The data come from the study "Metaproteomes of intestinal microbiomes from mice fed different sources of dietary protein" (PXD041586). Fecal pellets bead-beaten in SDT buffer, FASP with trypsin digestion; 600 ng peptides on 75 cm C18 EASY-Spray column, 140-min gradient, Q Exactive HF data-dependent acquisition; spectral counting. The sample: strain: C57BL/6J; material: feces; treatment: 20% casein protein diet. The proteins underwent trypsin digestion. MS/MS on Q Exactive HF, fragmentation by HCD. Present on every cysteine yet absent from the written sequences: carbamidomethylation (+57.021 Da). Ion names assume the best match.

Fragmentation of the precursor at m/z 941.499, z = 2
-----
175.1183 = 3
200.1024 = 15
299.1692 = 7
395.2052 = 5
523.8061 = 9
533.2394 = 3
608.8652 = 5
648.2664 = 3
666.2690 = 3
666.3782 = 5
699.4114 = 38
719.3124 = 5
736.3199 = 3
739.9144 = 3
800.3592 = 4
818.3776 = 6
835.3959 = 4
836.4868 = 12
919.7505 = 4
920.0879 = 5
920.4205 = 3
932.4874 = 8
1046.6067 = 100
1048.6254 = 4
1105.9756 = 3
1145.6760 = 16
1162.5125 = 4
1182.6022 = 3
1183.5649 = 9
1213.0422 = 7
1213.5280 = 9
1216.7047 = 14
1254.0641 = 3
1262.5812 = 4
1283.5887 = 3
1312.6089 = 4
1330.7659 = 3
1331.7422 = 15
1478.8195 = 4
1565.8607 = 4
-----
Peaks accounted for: y(1) +R at 175.1183; y(6) at 699.4114; y(7) +H at 836.4868; y(9) +PL at 1046.6067; y(9)^2+ at 523.8061; y(10) +V at 1145.6760; y(11) +A at 1216.7047; y(11)^2+ at 608.8652; y(12) +N[Deamidated] at 1331.7422; y(12)^2+ at 666.3782; y(13) +F at 1478.8195; y(13)^2+ at 739.9144; y(14) +S at 1565.8607; b(7) at 666.2690; b(12) at 1183.5649; b(6)-H2O at 533.2394; b(7)-H2O at 648.2664; b(8)-H2O at 719.3124; b(9)-H2O at 818.3776; precursor-H2O^2+ at 932.4874
Peptide call: ASGTSFN[Deamidated]AVPLHPNTVLR (prob. 0.99)
Calculated mass: 1880.9745 Da
Matched intensity: 73%
Bond coverage: 9 of 17
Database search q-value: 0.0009
Source protein: Zymogen granule membrane protein 16 (Zg16, Q8K0C5)